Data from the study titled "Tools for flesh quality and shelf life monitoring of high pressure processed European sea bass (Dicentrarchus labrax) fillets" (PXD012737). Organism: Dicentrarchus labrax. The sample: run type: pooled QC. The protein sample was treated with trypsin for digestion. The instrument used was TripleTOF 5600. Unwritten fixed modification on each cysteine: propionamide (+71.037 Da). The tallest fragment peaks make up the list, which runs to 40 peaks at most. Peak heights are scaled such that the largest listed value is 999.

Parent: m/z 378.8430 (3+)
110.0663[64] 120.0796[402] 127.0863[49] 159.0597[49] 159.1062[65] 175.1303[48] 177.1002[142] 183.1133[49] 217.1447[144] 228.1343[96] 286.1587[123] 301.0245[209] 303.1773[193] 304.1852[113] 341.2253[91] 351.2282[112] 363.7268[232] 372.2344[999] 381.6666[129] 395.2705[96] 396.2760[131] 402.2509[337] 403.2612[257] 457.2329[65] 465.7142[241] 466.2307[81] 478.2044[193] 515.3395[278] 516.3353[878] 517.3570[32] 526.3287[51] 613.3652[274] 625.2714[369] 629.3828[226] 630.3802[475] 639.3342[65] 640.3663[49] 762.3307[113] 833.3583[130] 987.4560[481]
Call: FGPAHFECR (confidence 99%)
Modifications: only the fixed ones
Matched intensity: 27%
Protein match: Titin (A0A8P4FY84)
Organism: Dicentrarchus labrax
Neutral mass: 1133.507 Da
Order taken from the database: E7-R9
What each peak is: [(120.08, "immonium F"), (177.10, "a2"), (381.67, "y5 2+"), (465.71, "y7 2+"), (478.20, "y3"), (625.27, "y4"), (762.33, "y5"), (833.36, "y6"), (987.46, "y8")]